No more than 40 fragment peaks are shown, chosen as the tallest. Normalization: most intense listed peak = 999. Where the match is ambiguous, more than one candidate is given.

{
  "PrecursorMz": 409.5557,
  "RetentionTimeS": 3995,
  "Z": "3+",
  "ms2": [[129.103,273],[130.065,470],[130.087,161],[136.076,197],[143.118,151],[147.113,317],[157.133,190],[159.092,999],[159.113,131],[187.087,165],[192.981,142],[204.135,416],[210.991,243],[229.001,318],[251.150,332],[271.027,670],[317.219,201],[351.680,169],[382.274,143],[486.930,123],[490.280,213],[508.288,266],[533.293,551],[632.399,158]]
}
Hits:
1) IHGTVWSEIGK | 99%
Modified residues: none
Monoisotopic mass: 1225.6455 Da
Bonds covered: 6 of 10
Source protein: Cytochrome P450 20A1 (Cyp20a1, Q8BKE6)
Protein positions: 197-207
Neutral mass: 1225.645 Da
Annotation: 147.113 (y1), 204.135 (y2), 317.219 (y3), 159.113 (y3^2), 533.293 (y5), 251.150 (b2), 508.288 (b5), 129.103 (y1-18), 130.087 (y1-17), 351.680 (y6-17^2), 490.280 (b5-18), 159.092 (imm W)

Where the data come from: Sampled organism(s): Mus musculus. Digestion was done with trypsin. Setup: Orbitrap Exploris 480, HCD.